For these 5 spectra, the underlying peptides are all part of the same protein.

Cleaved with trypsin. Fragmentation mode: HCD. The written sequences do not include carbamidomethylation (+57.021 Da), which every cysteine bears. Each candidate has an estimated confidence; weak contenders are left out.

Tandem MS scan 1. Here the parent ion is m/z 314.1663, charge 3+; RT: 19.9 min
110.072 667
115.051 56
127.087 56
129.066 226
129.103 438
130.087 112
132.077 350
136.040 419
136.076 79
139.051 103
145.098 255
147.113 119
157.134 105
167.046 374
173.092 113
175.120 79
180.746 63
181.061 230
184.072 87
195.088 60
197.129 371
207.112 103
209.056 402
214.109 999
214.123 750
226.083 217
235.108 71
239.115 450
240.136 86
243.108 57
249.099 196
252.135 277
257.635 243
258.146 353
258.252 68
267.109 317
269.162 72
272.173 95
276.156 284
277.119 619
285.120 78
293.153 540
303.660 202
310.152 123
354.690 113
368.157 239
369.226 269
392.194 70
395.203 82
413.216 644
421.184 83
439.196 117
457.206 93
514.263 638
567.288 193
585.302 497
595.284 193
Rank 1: NQIATHEK
Confidence: confident
Fragment annotation:
  110.07 H immonium
  129.10 y1-H2O
  130.09 y1-NH3
  147.11 y1
  207.11 y3++
  226.08 b2-NH3
  243.11 b2
  257.64 y4++
  258.15 y2-H2O
  276.16 y2
  293.15 y5++
  310.15 int. ATH
  368.16 int. THE
  395.20 y3-H2O
  413.22 y3
  439.20 int. ATHE
  514.26 y4
  567.29 y5-H2O
  585.30 y5

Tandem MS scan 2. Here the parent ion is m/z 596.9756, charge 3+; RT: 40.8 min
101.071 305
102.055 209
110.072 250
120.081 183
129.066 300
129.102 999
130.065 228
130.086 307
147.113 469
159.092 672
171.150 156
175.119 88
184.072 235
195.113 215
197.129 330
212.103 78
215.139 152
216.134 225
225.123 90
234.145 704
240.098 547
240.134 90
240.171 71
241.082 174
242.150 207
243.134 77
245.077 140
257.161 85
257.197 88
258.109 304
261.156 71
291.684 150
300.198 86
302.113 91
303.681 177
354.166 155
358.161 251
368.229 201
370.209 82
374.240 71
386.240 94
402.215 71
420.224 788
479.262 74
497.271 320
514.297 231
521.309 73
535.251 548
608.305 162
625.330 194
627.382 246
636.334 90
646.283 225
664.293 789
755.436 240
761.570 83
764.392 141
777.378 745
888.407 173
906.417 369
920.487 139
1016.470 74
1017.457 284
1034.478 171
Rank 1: KKEQLQQEIEDWSK
Confidence: confident
Fragment annotation:
  101.07 Q immonium
  102.06 E immonium
  129.10 b2++
  130.09 y1-NH3
  147.11 y1
  159.09 W immonium
  215.14 int. EI-CO
  216.13 y2-H2O
  225.12 int. EI-H2O
  234.15 y2
  240.10 int. EQ-H2O
  240.17 b2-NH3
  242.15 int. QL
  243.13 int. EI
  245.08 int. ED
  257.20 b2
  258.11 int. EQ
  302.11 int. DW
  358.16 int. IED
  368.23 b3-H2O
  370.21 int. QLQ
  386.24 b3
  402.22 y3-H2O
  420.22 y3
  497.27 b4-NH3
  514.30 b4
  535.25 y4
  627.38 b5
  646.28 y5-H2O
  664.29 y5
  755.44 b6
  777.38 y6
  888.41 y7-H2O
  906.42 y7
  1016.47 y8-H2O
  1017.46 y8-NH3
  1034.48 y8

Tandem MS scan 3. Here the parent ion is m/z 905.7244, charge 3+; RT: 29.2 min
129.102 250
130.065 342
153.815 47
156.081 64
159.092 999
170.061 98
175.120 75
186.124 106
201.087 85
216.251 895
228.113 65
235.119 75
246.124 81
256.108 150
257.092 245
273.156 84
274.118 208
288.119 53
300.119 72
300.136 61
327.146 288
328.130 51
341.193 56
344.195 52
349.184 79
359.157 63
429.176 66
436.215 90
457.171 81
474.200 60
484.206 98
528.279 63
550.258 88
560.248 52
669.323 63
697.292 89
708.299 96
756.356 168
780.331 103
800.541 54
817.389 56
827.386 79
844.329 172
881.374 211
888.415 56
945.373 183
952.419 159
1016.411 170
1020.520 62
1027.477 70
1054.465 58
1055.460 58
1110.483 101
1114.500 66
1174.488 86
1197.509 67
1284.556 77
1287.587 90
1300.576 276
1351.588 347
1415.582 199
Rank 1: WSAEASGKPSPSDPGSGTATM[Oxidation]M[Oxidation]NSSSR
Confidence: confident
Fragment annotation:
  159.09 W immonium
  175.12 y1
  186.12 int. GK
  201.09 int. AE
  246.12 a2
  256.11 b2-H2O
  273.16 int. SGK
  274.12 b2
  288.12 int. SAE
  300.12 int. PSD
  327.15 b3-H2O
  344.20 int. ASGK
  349.18 y3
  359.16 int. SAEA
  436.22 y4
  474.20 b4
  484.21 int. PSPSD
  550.26 y5
  697.29 y6
  708.30 y14++
  780.33 y7-CH4SO
  817.39 b8
  844.33 y7
  881.37 y8-CH4SO
  945.37 y8
  952.42 y9-CH4SO
  1016.41 y9
  1110.48 y11-CH4SO
  1174.49 y11
  1300.58 b13
  1351.59 y14-CH4SO
  1415.58 y14

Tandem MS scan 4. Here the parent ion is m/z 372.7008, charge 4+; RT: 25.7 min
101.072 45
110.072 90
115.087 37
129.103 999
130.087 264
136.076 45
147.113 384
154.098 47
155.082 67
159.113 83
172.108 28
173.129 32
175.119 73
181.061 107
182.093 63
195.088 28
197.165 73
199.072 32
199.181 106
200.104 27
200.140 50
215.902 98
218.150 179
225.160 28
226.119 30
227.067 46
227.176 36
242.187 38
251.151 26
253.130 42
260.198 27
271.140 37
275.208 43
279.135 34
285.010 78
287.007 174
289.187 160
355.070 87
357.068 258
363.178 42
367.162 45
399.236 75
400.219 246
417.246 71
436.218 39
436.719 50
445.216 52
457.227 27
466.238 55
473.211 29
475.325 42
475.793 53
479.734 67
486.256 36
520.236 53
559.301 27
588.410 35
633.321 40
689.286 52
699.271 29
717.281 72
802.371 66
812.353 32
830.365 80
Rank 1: KLEDDRNSLQAAK
Confidence: confident
Fragment annotation:
  101.07 Q immonium
  129.10 y1-H2O
  130.09 y1-NH3
  147.11 y1
  200.14 y2-H2O
  218.15 y2
  225.16 b2-NH3
  242.19 b2
  253.13 b6+++
  271.14 int. QAA
  289.19 y3
  399.24 y4-H2O
  400.22 y4-NH3
  417.25 y4
  436.22 b7++
  473.21 int. DRNS
  479.73 b8++
  486.26 b4

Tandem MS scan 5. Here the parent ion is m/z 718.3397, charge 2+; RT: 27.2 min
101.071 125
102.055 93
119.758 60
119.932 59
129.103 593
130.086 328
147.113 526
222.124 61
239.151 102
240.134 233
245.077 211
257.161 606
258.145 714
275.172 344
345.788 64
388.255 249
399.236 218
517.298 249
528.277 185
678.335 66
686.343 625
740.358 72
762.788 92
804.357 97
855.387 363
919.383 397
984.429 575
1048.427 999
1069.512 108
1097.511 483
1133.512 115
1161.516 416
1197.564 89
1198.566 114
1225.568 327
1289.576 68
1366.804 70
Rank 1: RIEEM[Oxidation]EDELQK
Confidence: confident
Fragment annotation:
  101.07 Q immonium
  102.06 E immonium
  129.10 y1-H2O
  130.09 y1-NH3
  147.11 y1
  245.08 int. ED
  257.16 y2-H2O
  258.15 y2-NH3
  275.17 y2
  388.26 y3
  399.24 b3
  517.30 y4
  528.28 b4
  686.34 parent-CH4SO++
  740.36 b6-CH4SO
  804.36 b6
  855.39 b7-CH4SO
  919.38 b7
  984.43 b8-CH4SO
  1048.43 b8
  1097.51 b9-CH4SO
  1133.51 a9
  1161.52 b9
  1225.57 b10-CH4SO
  1289.58 b10

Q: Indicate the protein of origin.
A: Transport and Golgi organization protein 1 homolog (MIA3, Q5JRA6, Homo sapiens).